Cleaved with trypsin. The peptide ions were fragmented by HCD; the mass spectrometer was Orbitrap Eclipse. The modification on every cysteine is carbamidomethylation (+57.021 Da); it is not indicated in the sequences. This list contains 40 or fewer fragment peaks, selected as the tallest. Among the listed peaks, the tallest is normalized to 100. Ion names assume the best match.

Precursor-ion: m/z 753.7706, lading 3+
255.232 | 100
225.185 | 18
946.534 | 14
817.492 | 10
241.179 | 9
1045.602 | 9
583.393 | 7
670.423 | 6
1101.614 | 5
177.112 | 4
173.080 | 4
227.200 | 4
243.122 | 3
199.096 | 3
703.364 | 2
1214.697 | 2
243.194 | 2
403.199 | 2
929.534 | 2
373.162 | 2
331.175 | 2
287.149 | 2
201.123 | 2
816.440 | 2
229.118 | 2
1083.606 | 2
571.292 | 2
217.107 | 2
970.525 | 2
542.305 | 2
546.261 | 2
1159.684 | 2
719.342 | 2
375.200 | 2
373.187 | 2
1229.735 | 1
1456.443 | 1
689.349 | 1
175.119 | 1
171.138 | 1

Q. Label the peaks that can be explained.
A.
175.119: y1
542.305: b11-H2O^2+
583.393: y5
670.423: y6
703.364: b7
816.440: b8
817.492: y7
929.534: b9
946.534: y8
1045.602: y9
1083.606: b11-H2O
1101.614: b11
1214.697: b12
1229.735: y11

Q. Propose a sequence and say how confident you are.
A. TKSASIDILTAIVEFSPLVVR [99%]

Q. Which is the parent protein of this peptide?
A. Serine/threonine-protein phosphatase 4 regulatory subunit 3 (flfl, Q9VFS5), residues 381 to 401.